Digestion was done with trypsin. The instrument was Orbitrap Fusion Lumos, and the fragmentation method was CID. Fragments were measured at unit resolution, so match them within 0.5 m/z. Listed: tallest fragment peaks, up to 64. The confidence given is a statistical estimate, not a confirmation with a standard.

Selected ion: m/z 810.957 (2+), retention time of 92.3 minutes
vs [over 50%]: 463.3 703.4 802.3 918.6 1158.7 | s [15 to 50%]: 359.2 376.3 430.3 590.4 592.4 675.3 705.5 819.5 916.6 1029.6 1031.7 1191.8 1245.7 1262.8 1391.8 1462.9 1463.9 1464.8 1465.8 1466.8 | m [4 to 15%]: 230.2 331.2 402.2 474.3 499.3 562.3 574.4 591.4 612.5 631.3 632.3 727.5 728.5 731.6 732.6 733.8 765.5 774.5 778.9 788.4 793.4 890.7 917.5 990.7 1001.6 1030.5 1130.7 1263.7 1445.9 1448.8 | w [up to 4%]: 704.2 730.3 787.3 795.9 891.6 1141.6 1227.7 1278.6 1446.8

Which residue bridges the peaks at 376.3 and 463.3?
The gap amounts to 87.0; the matching residue is serine (S) at residue mass 87.0.

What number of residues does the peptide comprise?
10 amino acid residues.

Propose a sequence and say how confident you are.
(+229.16)-EAC(+57.02)IVNLESK(+229.16)
Certainty: very high, 99%

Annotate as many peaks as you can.
331.2: a1
359.2: b1
376.3: y1
430.3: b2
463.3: y2
562.3: a3
574.4: y3-H2O
590.4: b3
591.4: b3+i
592.4: y3
675.3: a4
703.4: b4
704.2: b4+i
705.5: y4
774.5: a5
802.3: prec-H2O(2+)
819.5: y5
916.6: b6
917.5: b6+i
918.6: y6
1001.6: a7
1029.6: b7
1030.5: b7+i
1031.7: y7
1130.7: a8
1141.6: b8-NH3
1158.7: b8
1191.8: y8
1227.7: b9-H2O
1245.7: b9
1262.8: y9
1263.7: y9+i

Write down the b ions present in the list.
b1, b2, b3, b4, b6, b7, b8 and b9.

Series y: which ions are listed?
y1, y2, y3, y4, y5, y6, y7, y8 and y9.

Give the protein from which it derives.
Caspase recruitment domain-containing protein 11 (CARD11, Q9BXL7), residues 425 to 434.

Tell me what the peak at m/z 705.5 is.
What appears at m/z 705.5 is y4, namely the last 4 residues (LESK), charge 1+.